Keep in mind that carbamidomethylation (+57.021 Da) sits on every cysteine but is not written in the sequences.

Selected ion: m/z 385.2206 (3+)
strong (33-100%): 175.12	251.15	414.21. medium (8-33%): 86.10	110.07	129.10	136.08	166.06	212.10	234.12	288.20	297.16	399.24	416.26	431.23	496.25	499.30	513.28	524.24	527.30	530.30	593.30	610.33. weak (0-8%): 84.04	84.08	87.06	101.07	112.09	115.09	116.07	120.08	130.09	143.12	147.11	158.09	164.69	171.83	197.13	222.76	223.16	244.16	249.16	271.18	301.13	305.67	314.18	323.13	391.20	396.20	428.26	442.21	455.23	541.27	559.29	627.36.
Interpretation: LHYIPNQLR (near certain)
PTMs: none
Molecular formula: C53H84N16O13
Theoretical neutral mass: 1152.6404 Da
Precursor error: -0.4 ppm
Bonds covered: 7 of 8
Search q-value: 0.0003
Measured neutral mass: 1152.640 Da
Residues the ladder does not order: L1-H2
Ion assignments:
84.04	imm(Q-NH3)
86.10	imm(L/I)
87.06	imm(N)
101.07	imm(Q)
110.07	imm(H)
112.09	imm(R-NH3)
136.08	imm(Y)
158.09	y1-NH3
175.12	y1
212.10	int(PN)
223.16	a2
251.15	b2
271.18	y2-NH3
288.20	y2
301.13	int(HY)
305.67	y5-NH3²⁺
314.18	y5²⁺
396.20	b3-H2O
399.24	y3-NH3
414.21	b3
416.26	y3
499.30	a4
513.28	y4-NH3
527.30	b4
530.30	y4
610.33	y5-NH3
627.36	y5

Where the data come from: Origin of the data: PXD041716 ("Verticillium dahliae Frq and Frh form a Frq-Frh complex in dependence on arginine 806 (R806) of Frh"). Organism: Verticillium dahliae JR2. Sample conditions: strain: JR2; material: mycelium; medium: simulated xylem medium; time: 2 days; extract: GFP pull-down eluate. Enzyme used for proteolysis: trypsin. The experiment used Q Exactive HF as its mass spectrometer. These are deconvoluted peaks, so an ion of higher charge, the precursor included, can appear at its 1+ m/z.